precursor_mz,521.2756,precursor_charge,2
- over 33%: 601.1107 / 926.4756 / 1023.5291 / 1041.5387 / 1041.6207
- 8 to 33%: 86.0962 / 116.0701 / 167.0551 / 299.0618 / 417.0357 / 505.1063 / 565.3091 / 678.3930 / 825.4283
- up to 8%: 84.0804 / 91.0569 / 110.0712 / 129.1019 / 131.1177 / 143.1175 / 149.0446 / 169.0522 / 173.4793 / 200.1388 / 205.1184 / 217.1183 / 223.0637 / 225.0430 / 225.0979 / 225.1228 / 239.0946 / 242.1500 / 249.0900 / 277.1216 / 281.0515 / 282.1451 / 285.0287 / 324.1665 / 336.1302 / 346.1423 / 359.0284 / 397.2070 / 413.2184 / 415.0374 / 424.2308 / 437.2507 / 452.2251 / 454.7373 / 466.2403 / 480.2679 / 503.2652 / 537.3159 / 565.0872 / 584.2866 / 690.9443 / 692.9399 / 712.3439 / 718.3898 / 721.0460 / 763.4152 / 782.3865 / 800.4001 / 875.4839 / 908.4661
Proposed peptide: IQSHVIM(ox)TP
Confidence: 99%
Modifications: oxidation on M7
Theoretical neutral mass: 1040.5325 Da
Intensity explained: 45%
Bonds covered: 6 of 8
Source protein: Cyclic AMP-dependent transcription factor ATF-7 (ATF7, P17544)
Protein positions: 468-476
Order taken from the database: I1-Q2, S3-H4
Assigned peaks:
1041.5387  precursor
926.4756  b8
116.0701  y1
86.0962  immonium L/I
825.4283  b7
565.3091  b5
678.3930  b6
217.1183  y2
908.4661  b8-H2O
782.3865  y7-H2O
466.2403  b4
110.0712  immonium H
324.1665  internal-SHV
242.1500  b2
413.2184  b7++
537.3159  a5
346.1423  y3-H2O
452.2251  internal-QSHV
225.1228  b2-NH3
437.2507  internal-SHVI
454.7373  b8-H2O++
800.4001  y7

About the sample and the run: Material from Homo sapiens was analysed. Sample conditions: run type: fraction series; strain: SK-N-MC expressing HLA-A*02:01; material: cells; health: Ewing sarcoma; treatment: untreated; extract: HLA class I peptides (bb7.2 immunoprecipitation); fraction: 6. A protease was not used on the sample before the peptides were measured. Data were collected on Orbitrap Fusion.